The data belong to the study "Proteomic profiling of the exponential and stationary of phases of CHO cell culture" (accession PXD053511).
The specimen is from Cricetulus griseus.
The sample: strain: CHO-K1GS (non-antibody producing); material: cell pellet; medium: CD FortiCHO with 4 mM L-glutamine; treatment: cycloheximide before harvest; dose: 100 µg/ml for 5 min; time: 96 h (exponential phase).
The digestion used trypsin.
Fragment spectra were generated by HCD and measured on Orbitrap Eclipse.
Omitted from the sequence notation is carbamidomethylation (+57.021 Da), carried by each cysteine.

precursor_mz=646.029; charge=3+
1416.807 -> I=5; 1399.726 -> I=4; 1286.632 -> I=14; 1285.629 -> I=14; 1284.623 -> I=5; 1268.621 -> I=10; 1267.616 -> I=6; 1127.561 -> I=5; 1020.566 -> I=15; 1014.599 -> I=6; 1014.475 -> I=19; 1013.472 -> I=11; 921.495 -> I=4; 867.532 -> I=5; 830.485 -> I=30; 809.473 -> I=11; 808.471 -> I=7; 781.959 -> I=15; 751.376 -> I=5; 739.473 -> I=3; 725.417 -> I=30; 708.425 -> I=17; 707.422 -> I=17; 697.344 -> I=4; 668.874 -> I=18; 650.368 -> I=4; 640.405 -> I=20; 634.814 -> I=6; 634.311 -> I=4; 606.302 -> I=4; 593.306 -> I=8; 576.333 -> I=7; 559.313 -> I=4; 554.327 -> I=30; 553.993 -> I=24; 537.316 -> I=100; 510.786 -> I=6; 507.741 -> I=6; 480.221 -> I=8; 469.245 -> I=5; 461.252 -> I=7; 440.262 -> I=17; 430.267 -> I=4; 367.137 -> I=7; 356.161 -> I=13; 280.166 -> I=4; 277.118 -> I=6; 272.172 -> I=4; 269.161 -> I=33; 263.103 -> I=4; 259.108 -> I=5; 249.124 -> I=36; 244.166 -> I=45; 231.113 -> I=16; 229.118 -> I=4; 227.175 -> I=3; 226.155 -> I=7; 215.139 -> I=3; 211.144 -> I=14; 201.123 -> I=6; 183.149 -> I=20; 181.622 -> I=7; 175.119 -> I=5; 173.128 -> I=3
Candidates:
1) EFPLLGQHFQVPISVPK | 0.99
Modified residues: none
Theoretical neutral mass: 1935.0618 Da
Share of listed intensity explained: 39%
Bond coverage: 11 of 16
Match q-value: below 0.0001
Precursor neutral mass: 1935.065 Da
Residues the ladder does not order: E1-F2, G6-Q7, P12-I13, S14-V15, P16-K17
Peak annotations:
244.17	y2
430.27	y4
640.41	y6
739.47	y7
867.53	y8
1014.60	y9
576.33	y10²⁺
668.87	y12²⁺
725.42	y13²⁺
781.96	y14²⁺
830.49	y15²⁺
553.99	y15³⁺
277.12	b2
226.16	y2-H2O
259.11	b2-H2O
356.16	b3-H2O
469.25	b4-H2O
249.12	a2
554.33	y15³⁺ M+1
Another precursor seems to contribute: DNHLLGTFDLTGIPPAPR, 3+, precursor 645.34. Ions: y1 175.12, y2 272.17, b3 367.14, y4 440.26, b4 480.22, y5 537.32, b5 593.31, y7 707.42, b7 751.38, y8 808.47, b9 1013.47, b12 1284.62